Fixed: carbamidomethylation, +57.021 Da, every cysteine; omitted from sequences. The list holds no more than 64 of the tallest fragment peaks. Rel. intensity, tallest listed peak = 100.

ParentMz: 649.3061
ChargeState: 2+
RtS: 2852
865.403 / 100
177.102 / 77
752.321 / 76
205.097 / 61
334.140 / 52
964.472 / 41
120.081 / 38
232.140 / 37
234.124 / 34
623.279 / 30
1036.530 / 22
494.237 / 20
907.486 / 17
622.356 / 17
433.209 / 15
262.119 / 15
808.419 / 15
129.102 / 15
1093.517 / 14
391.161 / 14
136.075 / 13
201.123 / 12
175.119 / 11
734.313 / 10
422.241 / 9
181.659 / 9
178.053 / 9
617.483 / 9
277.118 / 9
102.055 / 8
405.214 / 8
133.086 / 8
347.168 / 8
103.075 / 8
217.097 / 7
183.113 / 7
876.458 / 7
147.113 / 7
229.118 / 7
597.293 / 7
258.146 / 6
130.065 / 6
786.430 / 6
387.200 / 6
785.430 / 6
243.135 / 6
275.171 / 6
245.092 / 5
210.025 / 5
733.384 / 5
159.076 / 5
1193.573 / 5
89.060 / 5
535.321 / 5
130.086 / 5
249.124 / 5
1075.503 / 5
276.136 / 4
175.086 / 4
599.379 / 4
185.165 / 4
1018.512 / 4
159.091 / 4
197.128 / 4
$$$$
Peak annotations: y1+ +R (175.119) | y2+ +G (232.140) | y3+ +D (347.168) | y4+ +F (494.237) | y5+ +E (623.279) | y6+ +E (752.321) | y7+ +I (865.403) | y8+ +V (964.472) | y9+ +E (1093.517) | b2+ +GF (205.097) | b3+ +E (334.140) | b4+ +V (433.209) | y6-H2O+ (734.313) | y9-H2O+ (1075.503) | a2+ (177.102) | a4+ (405.214) | internal-EV-CO (201.123) | internal-EV (229.118) | internal-IE (243.135) | internal-FE-CO (249.124) | internal-FE (277.118) | immonium E (102.055) | immonium F (120.081)
Candidates, best first:
#1 GFEVIEEFDGR (0.99)
Mods: none | Molecular formula: C58H84N14O20 | Precursor mass error: -0.8 ppm | Share of listed intensity explained: 65% | Protein: Tight junction protein 2 (Tjp2, Q9Z0U1) | Residues: 116-126 | Organism: Mus musculus | Residues the ladder does not order: G1-F2

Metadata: The sample comes from Mus musculus. The sample: material: keratinocytes; genotype: Cre-inducible TurboID-MAP3K1 transgenic. Digest: trypsin. The instrument was Orbitrap Eclipse, and the fragmentation method was HCD.